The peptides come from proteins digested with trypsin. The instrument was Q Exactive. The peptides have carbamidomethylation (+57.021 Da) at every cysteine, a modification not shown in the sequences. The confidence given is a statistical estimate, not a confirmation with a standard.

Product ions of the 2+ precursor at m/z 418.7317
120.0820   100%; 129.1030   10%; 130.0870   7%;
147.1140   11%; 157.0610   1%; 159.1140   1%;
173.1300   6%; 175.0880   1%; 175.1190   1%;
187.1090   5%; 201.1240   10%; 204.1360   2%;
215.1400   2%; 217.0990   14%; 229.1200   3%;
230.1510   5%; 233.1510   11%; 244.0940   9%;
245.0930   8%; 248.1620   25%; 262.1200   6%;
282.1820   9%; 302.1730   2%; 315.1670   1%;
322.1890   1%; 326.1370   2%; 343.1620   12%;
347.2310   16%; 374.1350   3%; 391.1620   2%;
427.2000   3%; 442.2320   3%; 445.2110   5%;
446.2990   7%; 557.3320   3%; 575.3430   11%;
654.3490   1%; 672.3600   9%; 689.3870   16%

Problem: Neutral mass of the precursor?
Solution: 835.449 Da. Working: subtract the proton mass 1.00728 from the m/z, then multiply by 2.

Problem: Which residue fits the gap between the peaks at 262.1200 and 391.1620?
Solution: The step is 129.0420; glutamate (E) has residue mass 129.0426 and matches it.

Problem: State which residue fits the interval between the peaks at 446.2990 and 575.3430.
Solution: The spacing comes out at 129.0440. That corresponds to glutamate (E), residue mass 129.0426.

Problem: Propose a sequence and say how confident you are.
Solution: FNEVVTK
Confidence: 0.99

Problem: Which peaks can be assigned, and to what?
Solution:
ion	m/z
y1	147.11
y2	248.16
y3	347.23
y4	446.30
y5	575.34
y6	689.39
b2	262.12
b3	391.16
y1-H2O	129.10
y1-NH3	130.09
y2-H2O	230.15
y4-NH3++	215.14
y5-H2O	557.33
y6-NH3	672.36
b2-NH3	245.09
b3-NH3	374.14
int. VT-CO	173.13
int. VT	201.12
int. EV	229.12
int. NE	244.09
int. NEV	343.16
int. NEVV	442.23
Imm-F	120.08

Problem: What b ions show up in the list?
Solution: b2 and b3.

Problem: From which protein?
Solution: 6,7-dimethyl-8-ribityllumazine synthase, chloroplastic (At2g44050, O80575), residues 94 to 100; number of other genes with the same peptide: 1.

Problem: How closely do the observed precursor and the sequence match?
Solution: The deviation from the calculated m/z of 418.7293 is +5.8 ppm.